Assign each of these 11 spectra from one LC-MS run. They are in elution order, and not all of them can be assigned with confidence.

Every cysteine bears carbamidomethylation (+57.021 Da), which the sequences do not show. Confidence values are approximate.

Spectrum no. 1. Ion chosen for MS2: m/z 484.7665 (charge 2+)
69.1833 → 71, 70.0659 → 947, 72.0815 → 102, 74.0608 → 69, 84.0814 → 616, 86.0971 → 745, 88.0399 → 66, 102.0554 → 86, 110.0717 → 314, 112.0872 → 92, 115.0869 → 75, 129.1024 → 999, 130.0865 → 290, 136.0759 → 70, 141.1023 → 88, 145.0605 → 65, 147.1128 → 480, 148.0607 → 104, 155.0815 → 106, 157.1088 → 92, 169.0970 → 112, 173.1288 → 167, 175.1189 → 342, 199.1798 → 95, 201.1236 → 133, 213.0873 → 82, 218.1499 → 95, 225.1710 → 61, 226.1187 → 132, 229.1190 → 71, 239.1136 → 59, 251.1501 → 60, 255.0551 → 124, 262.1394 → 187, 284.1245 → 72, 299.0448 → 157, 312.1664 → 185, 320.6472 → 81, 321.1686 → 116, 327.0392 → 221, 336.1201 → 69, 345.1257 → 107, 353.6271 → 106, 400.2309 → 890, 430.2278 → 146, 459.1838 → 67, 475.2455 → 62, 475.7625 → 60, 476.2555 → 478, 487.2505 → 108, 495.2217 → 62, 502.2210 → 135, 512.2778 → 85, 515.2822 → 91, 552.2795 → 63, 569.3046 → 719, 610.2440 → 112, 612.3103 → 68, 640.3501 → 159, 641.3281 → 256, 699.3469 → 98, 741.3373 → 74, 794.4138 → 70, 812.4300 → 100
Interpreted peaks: y1+ (175.1189), y5+ (569.3046), y6+ (640.3501), y8+ (812.4300), b4+ (400.2309), b8+ (794.4138), y1-H2O+ (157.1088), y5-NH3+ (552.2795), b3-NH3+ (312.1664), precursor-H2O++ (475.7625), precursor-NH3++ (476.2555), immonium P (70.0659), immonium T (74.0608), immonium E (102.0554), immonium R-NH3 (112.0872)
Call: RATAEAPPR
How sure: doubtful, 25%
Close rivals: something else [leaning, 75%]

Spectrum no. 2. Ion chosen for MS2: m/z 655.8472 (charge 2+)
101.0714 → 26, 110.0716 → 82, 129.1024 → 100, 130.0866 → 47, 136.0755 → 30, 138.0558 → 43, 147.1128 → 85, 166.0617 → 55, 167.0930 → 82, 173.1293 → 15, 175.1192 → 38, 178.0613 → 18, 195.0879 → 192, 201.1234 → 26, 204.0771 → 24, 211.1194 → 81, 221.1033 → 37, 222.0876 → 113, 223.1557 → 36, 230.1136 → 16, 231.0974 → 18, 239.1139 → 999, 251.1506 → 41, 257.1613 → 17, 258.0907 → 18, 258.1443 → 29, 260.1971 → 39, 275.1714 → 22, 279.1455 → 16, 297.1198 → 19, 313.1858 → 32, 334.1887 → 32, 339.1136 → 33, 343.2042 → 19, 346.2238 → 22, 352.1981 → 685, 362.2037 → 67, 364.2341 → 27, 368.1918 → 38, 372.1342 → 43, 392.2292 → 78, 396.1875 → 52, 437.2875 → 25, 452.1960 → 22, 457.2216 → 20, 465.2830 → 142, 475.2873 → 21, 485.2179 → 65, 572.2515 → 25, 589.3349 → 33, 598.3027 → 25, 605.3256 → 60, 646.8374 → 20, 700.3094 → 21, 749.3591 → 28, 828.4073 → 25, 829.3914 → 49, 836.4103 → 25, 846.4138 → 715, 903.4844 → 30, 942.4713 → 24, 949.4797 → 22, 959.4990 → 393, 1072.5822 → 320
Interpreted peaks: y1+ (147.1128), y2+ (275.1714), y3+ (362.2037), y4+ (475.2873), y5+ (589.3349), y6+ (749.3591), y7+ (846.4138), y8+ (959.4990), y9+ (1072.5822), y10++ (605.3256), b2+ (239.1139), b3+ (352.1981), b4+ (465.2830), b7+ (836.4103), y1-H2O+ (129.1024), y1-NH3+ (130.0866), y2-H2O+ (257.1613), y2-NH3+ (258.1443), y7-H2O+ (828.4073), y7-NH3+ (829.3914), y8-NH3+ (942.4713), b2-H2O+ (221.1033), b3-H2O+ (334.1887), a2+ (211.1194), a4+ (437.2875), precursor-H2O++ (646.8374), int. LS-CO (173.1293), int. LS (201.1234), int. HI-CO (223.1557), int. HI (251.1506), int. PC (258.0907), int. HIL (364.2341), int. PCN (372.1342), int. LPCN (485.2179), int. PCNLS (572.2515), int. PCNLSQ (700.3094), immonium Q (101.0714), immonium H (110.0716)
Call: THILPCNLSQK
How sure: confident, 99%
Mods: only the fixed ones

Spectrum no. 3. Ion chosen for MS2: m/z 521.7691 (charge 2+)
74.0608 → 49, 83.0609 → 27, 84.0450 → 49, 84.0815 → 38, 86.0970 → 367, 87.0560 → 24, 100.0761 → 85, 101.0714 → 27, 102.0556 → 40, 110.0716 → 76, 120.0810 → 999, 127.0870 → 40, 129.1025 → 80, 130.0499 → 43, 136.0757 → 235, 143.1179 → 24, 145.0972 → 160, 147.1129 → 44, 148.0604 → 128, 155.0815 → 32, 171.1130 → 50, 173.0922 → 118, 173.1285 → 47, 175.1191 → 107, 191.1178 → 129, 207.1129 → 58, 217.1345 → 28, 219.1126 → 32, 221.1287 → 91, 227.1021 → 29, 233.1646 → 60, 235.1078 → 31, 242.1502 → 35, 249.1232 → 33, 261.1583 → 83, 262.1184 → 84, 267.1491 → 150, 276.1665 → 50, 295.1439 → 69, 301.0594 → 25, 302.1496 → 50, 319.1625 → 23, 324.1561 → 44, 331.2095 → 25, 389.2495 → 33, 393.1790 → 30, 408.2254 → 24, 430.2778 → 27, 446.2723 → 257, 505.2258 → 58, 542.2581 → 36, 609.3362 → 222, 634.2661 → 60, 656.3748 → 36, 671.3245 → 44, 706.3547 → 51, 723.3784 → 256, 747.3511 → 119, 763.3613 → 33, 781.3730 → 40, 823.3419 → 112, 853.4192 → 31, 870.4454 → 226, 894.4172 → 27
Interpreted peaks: y1+ (175.1191), y2+ (276.1665), y3+ (389.2495), y4+ (446.2723), y5+ (609.3362), y6+ (723.3784), y7+ (870.4454), b2+ (173.0922), y6-NH3+ (706.3547), y7-NH3+ (853.4192), b2-H2O+ (155.0815), b3-H2O+ (302.1496), a2+ (145.0972), int. GL-CO (143.1179), int. GL (171.1130), int. TF-CO (221.1287), int. TF (249.1232), int. FN (262.1184), immonium T (74.0608), immonium L/I (86.0970), immonium N (87.0560), immonium F (120.0810), immonium Y (136.0757)
Call: ATFNYGLTR
How sure: confident, 99%
Mods: none

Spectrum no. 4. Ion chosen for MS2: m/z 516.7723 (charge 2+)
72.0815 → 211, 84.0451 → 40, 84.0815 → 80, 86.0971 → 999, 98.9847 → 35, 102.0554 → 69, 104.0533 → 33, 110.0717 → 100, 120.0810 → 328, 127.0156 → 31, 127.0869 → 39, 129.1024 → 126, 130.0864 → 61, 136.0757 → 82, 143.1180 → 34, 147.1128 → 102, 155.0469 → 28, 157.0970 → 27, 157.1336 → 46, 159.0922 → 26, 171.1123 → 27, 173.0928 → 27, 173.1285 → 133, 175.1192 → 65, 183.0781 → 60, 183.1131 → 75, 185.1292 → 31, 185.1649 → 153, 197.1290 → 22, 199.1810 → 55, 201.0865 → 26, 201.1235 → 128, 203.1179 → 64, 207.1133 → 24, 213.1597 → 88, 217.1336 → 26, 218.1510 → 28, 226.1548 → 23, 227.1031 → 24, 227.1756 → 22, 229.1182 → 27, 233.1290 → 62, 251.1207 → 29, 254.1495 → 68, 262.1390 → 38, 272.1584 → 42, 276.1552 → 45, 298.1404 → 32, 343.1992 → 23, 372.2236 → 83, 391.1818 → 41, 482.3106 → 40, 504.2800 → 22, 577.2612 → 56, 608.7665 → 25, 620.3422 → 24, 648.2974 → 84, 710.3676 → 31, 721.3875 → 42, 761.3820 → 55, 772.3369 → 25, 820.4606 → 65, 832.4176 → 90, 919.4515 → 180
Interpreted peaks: y1+ (147.1128), y2+ (276.1552), y3+ (391.1818), y4+ (577.2612), y5+ (648.2974), y6+ (761.3820), y7+ (832.4176), y8+ (919.4515), b2+ (201.1235), b3+ (272.1584), y1-H2O+ (129.1024), y1-NH3+ (130.0864), b2-H2O+ (183.1131), b3-H2O+ (254.1495), a2+ (173.1285), int. AL-CO (157.1336), int. AL (185.1292), int. SALA (343.1992), immonium E-H2O (84.0451), immonium K-NH3 (84.0815), immonium L/I (86.0971), immonium E (102.0554), immonium W (159.0922)
Call: ISALAWDEK
How sure: confident, 99%
Mods: none

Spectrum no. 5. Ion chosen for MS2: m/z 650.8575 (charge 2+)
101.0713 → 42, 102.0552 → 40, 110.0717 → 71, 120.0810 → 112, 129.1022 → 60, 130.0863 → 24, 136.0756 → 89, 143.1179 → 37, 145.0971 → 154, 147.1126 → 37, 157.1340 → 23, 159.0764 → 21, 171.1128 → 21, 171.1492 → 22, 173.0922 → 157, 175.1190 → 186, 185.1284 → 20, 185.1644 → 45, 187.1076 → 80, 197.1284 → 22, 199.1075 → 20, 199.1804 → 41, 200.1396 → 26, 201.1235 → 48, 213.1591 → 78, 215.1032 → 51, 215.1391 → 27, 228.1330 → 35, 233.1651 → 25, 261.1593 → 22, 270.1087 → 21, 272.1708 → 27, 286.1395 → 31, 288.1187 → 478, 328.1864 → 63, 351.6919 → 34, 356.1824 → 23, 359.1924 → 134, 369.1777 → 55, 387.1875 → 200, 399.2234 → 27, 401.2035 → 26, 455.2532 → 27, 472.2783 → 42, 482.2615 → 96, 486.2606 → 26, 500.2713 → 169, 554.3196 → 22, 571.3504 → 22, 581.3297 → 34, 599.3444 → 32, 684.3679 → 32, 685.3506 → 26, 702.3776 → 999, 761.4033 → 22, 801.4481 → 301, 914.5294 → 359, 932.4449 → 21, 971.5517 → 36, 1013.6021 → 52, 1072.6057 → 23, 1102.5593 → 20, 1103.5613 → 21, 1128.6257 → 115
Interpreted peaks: y1+ (175.1190), y6+ (702.3776), y6++ (351.6919), y7+ (801.4481), y8+ (914.5294), y9+ (1013.6021), y10+ (1128.6257), b2+ (173.0922), b3+ (288.1187), b4+ (387.1875), b5+ (500.2713), b6+ (599.3444), y6-H2O+ (684.3679), y6-NH3+ (685.3506), b3-H2O+ (270.1087), b4-H2O+ (369.1777), b5-H2O+ (482.2615), b6-H2O+ (581.3297), a2+ (145.0971), a4+ (359.1924), a5+ (472.2783), int. PT-CO (171.1128), int. VL-CO (185.1644), int. DV-CO (187.1076), int. VP (197.1284), int. PT (199.1075), int. VL (213.1591), int. DV (215.1032), int. TI (215.1391), int. ADV (286.1395), int. DVL (328.1864), int. ADVL (399.2234)
Call: TADVLVPTITDR
How sure: confident, 99%
Mods: none

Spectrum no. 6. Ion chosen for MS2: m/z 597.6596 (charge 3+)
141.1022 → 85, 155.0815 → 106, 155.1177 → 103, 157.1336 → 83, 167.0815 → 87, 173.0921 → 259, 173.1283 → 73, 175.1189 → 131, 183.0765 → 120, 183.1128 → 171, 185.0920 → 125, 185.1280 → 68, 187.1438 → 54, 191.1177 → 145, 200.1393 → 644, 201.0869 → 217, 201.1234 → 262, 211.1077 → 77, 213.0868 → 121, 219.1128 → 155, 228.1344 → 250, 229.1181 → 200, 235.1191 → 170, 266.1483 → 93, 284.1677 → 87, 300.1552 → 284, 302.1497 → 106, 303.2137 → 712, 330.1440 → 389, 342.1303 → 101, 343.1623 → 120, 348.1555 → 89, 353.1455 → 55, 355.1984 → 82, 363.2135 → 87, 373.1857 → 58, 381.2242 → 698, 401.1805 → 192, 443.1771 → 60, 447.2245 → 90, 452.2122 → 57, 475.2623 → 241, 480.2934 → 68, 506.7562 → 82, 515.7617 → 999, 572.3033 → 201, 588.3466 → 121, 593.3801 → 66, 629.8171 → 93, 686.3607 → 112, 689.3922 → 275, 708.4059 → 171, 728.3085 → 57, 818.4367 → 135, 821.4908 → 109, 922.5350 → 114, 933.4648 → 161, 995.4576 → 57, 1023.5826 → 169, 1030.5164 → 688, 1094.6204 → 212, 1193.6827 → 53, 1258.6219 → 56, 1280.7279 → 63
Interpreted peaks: none
Call: no reliable match
Seems to contain ions of: EAFALDLPDETIGDKR/3 at m/z 597.30, with y1+ (175.1189), b2+ (201.0869), y2+ (303.2137), b3+ (348.1555), y4+ (475.2623), y5+ (588.3466), y6+ (689.3922), y7+ (818.4367), y8+ (933.4648), y9+ (1030.5164), y11+ (1258.6219)

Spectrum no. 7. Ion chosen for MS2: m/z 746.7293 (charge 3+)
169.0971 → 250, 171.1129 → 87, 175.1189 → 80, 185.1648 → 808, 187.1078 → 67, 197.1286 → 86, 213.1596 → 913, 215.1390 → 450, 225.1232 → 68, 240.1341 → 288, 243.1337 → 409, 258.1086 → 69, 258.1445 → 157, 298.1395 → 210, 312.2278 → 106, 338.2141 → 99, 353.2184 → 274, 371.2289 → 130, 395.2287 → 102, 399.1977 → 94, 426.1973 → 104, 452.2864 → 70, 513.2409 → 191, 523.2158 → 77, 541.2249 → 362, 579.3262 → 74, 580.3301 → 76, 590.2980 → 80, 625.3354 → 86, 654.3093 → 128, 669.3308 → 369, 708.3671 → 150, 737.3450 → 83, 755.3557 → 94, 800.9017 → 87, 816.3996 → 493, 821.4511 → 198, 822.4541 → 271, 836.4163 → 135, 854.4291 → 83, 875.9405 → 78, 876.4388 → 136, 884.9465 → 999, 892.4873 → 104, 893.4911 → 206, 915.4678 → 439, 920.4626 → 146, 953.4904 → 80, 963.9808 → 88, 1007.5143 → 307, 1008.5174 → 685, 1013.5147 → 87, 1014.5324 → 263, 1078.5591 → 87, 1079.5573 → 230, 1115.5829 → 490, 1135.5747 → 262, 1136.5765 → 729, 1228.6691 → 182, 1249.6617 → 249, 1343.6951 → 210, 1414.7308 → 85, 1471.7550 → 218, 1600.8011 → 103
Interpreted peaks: none
Call: unassigned
Seems to contain ions of: ELLGADALEQLYR/2 at m/z 745.90, with y1+ (175.1189), b2+ (243.1337), y4+ (579.3262), y5+ (708.3671), y6+ (821.4511), y7+ (892.4873), y8+ (1007.5143), y9+ (1078.5591), y10+ (1135.5747)

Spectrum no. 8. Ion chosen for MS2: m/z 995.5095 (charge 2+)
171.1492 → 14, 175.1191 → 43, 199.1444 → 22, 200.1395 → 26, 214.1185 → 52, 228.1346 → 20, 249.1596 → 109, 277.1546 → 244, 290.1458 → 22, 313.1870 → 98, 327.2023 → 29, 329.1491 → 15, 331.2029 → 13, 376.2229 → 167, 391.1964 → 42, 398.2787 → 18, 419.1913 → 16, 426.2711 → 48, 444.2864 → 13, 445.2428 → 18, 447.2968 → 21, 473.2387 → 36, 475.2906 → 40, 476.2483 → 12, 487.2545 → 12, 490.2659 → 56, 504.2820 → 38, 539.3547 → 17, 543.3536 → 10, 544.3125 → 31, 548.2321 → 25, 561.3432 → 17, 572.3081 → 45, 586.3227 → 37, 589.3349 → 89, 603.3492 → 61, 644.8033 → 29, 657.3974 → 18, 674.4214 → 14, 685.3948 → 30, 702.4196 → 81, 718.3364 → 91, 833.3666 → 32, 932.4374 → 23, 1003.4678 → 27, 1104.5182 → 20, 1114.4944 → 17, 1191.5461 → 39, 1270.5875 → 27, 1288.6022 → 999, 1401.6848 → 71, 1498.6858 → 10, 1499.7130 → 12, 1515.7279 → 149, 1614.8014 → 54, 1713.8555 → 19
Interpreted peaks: none
Call: no confident match

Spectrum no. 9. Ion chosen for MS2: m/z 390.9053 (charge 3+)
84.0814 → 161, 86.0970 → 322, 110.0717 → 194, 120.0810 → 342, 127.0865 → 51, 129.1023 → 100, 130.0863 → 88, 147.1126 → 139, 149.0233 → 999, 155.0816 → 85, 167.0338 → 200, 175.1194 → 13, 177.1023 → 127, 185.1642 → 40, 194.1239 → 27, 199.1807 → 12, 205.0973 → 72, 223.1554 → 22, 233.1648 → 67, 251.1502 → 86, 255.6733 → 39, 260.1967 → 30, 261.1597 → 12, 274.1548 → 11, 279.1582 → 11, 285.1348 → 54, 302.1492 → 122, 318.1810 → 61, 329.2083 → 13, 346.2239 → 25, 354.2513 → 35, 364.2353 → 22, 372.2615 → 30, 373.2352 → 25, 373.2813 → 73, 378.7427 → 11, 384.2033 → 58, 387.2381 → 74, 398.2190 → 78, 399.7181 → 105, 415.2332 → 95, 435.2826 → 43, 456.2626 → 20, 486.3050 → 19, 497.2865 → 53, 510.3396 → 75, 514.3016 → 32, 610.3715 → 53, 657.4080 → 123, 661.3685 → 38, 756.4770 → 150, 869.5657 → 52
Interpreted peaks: none
Call: not identified

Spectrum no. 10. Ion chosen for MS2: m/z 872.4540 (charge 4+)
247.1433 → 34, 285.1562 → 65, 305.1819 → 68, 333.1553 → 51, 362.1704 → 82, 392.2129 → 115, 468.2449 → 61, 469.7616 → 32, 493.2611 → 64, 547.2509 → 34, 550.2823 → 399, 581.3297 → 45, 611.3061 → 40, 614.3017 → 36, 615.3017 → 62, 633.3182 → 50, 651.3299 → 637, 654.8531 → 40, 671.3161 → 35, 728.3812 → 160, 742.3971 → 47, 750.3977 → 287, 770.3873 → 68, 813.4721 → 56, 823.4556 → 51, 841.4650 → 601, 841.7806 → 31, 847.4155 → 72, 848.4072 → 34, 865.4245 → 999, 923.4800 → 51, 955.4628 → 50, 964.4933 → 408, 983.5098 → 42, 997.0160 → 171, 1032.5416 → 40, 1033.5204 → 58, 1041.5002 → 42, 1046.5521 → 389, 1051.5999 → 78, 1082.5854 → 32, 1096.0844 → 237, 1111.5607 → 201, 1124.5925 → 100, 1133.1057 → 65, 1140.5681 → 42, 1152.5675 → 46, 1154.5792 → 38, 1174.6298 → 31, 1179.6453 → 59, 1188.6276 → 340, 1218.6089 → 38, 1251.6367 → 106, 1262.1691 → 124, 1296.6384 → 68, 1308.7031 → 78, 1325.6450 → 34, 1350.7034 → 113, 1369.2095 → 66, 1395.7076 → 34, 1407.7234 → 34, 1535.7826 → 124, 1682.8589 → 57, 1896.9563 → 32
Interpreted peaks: y3+ (305.1819), y4+ (392.2129), y5+ (493.2611), y6+ (550.2823), y7+ (651.3299), y8+ (750.3977), y9+ (865.4245), y10+ (964.4933), y11+ (1111.5607), y13+ (1296.6384), y14+ (1395.7076), y20++ (1033.5204), y22++ (1154.5792), y24++ (1218.6089), b5+ (615.3017), b6+ (728.3812), b7+ (841.4650), b8++ (469.7616), b9+ (1051.5999), b12+ (1308.7031), b12++ (654.8531), b17++ (923.4800), b18++ (997.0160), b19++ (1046.5521), b20++ (1096.0844), b21++ (1124.5925), b22++ (1188.6276), b23++ (1262.1691), b23+++ (841.7806), b25++ (1369.2095), b29+++ (1032.5416), y7-H2O+ (633.3182), y9-H2O+ (847.4155), y9-NH3+ (848.4072), y12-H2O++ (611.3061), b4-H2O+ (468.2449), b7-H2O+ (823.4556), b11-H2O++ (581.3297), a7+ (813.4721), int. FV (247.1433), int. VGQ (285.1562), int. GQF (333.1553), int. FVD (362.1704)
Call: VKEEELLPIGAEITADHFVVGQFVDVTGTSTGK
How sure: confident, 99%
Mods: none

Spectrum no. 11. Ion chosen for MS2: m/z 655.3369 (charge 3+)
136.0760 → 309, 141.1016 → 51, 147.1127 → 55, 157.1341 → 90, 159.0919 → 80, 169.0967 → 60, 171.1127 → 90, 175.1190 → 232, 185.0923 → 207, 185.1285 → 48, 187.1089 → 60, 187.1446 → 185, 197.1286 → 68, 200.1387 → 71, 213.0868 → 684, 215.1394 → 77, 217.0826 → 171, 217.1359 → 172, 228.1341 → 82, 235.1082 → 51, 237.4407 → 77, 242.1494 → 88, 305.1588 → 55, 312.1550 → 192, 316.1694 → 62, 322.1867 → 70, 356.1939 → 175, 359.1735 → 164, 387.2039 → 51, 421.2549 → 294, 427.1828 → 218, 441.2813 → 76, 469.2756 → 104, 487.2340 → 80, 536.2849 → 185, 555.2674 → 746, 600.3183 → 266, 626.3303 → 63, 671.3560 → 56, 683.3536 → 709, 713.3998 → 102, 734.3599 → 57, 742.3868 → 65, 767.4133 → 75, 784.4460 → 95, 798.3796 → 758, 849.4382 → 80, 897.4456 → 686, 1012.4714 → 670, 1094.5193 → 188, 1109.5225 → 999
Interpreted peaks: none
Call: not identified

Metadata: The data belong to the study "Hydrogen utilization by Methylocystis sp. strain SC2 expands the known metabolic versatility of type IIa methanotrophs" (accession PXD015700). Sample: Methylocystis hydrogenophila. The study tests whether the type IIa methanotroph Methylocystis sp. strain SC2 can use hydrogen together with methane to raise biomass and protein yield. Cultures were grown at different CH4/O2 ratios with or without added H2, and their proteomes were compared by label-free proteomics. Sample details: strain: SC2; material: cells. For digestion, trypsin was used. What were the spectra measured on? Q Exactive.